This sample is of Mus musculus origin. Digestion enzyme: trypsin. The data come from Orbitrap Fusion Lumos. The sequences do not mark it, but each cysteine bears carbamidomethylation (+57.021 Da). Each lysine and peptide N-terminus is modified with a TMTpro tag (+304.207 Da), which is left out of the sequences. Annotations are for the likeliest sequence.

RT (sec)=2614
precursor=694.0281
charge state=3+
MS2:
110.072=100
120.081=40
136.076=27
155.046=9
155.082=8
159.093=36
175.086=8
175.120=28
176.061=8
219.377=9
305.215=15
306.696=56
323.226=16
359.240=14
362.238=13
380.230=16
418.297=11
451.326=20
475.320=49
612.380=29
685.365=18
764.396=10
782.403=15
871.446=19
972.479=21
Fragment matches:
175.120,y1
359.240,y3
685.365,y6
972.479,y9
362.238,b1
475.320,b2
612.380,b3
306.696,b3^2+
380.230,b4^2+
110.072,H immonium
120.081,F immonium
136.076,Y immonium
159.093,W immonium
305.215,cleaved tag
Sequence: GLHFWYTGEPNDALR
Chance of being right: 99%
Close rivals: none in contention
From protein: Tetratricopeptide repeat protein 21B (Ttc21b, Q0HA38) | Species: Mus musculus | Measured neutral mass: 2079.062 Da | Order not fixed by the main ion series: W5-Y6, T7-E9, P10-D12, A13-L14